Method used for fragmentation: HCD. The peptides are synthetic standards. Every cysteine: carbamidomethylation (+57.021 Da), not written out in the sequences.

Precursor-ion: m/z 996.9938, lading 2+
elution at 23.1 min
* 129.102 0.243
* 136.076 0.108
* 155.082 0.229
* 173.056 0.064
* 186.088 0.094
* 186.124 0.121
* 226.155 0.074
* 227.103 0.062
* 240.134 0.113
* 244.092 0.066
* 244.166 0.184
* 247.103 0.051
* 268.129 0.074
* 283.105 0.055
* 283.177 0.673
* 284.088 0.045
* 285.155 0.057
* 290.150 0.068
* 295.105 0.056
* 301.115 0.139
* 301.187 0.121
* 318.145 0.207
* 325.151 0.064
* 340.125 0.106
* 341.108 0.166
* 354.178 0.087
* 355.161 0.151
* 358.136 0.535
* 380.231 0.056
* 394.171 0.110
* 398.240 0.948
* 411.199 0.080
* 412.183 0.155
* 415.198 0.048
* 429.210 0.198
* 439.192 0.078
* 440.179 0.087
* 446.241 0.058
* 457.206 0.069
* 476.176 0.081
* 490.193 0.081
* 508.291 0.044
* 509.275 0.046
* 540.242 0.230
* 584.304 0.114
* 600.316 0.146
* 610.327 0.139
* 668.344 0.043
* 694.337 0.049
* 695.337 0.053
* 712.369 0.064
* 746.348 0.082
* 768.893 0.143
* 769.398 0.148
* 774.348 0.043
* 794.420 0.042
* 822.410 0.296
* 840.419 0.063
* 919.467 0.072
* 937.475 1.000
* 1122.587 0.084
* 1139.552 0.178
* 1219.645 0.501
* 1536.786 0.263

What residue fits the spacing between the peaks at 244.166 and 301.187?
Peak-to-peak difference 57.021; matches glycine (G), residue mass 57.021.

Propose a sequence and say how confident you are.
GDQGVPGYPGKPGAQGEPGPK (very strong)

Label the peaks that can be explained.
y(1)-18 = 129.102, Imm-Y = 136.076, internal PG = 155.082, b(2) = 173.056, internal QG = 186.088, internal GK = 186.124, y(2)-18 = 226.155, internal EP = 227.103, internal DQ = 244.092, y(2) = 244.166, b(3)-18 = 283.105, y(3)-18 = 283.177, b(3)-17 = 284.088, internal QGV = 285.155, b(3) = 301.115, y(3) = 301.187, internal PGY = 318.145, b(4)-18 = 340.125, b(4)-17 = 341.108, internal PGAQ = 354.178, b(4) = 358.136, y(4)-18 = 380.231, y(4) = 398.240, internal PGAQG = 411.199, internal QGEP = 412.183, internal PGYP = 415.198, a(5) = 429.210, b(5)-18 = 439.192, b(5)-17 = 440.179, internal YPGK = 446.241, b(5) = 457.206, internal PGKPGA = 508.291, y(5)-18 = 509.275, internal PGAQGE = 540.242, y(6) = 584.304, internal PGYPGK = 600.316, y(13)^2 = 610.327, y(7)-17 = 695.337, y(7) = 712.369, a(8) = 746.348, y(16)^2 = 768.893, y(16)^2 iso1 = 769.398, b(8) = 774.348, y(9)-18 = 822.410, y(9) = 840.419, y(10)-18 = 919.467, y(10) = 937.475, y(12) = 1122.587, y(13) = 1219.645, y(16) = 1536.786